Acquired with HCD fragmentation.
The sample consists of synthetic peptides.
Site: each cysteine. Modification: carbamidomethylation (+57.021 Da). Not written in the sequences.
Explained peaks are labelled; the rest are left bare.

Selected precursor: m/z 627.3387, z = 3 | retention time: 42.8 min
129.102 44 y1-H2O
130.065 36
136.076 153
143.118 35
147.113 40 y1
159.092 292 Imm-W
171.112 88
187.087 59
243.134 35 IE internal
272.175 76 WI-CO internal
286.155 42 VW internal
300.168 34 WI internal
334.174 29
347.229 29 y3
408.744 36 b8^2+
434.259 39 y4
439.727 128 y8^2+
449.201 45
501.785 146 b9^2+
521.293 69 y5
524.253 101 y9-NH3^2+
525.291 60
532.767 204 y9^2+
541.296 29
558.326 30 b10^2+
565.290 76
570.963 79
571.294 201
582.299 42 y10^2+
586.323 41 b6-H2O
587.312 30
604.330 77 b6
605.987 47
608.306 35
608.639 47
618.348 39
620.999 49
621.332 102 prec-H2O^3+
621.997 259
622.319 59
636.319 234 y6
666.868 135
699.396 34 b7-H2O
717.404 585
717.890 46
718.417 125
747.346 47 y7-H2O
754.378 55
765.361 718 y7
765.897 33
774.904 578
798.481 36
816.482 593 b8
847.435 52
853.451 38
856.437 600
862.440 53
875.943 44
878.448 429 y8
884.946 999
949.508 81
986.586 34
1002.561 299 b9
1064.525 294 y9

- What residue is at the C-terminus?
  It is lysine (K).

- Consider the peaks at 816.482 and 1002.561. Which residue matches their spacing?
  The interval measures 186.079 and matches tryptophan (W), residue mass 186.079.

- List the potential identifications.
  KSLSTSIVWIEDSSSLK, 99%